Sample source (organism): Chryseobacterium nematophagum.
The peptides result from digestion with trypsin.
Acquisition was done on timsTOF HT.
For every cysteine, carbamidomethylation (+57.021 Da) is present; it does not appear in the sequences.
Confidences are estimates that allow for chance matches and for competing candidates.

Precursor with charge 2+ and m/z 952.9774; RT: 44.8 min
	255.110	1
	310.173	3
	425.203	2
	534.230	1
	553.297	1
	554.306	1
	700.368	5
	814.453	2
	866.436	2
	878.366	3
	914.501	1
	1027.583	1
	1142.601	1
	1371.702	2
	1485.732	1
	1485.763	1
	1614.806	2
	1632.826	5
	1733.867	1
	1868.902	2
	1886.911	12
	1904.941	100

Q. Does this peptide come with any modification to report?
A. Nope.

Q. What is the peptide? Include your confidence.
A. NGTFNTQDLTLFKDYK (99%)

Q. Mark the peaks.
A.
- prec, 1904.941
- y5, 700.368
- y13, 1632.826
- y2, 310.173
- b8, 878.366
- y3, 425.203
- y11, 1371.702
- y13-18, 1614.806
- y12, 1485.763
- y14, 1733.867
- y9, 1142.601
- y4, 553.297
- y8, 1027.583
- y7, 914.501
- b3-18, 255.110
- b5, 534.230

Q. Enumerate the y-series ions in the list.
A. y2, y3, y4, y5, y7, y8, y9, y11, y12, y13 and y14.

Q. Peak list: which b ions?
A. b5 and b8.

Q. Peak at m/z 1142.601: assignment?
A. The ion at m/z 1142.601 is y9, corresponding to the last 9 residues (DLTLFKDYK), charge 1+.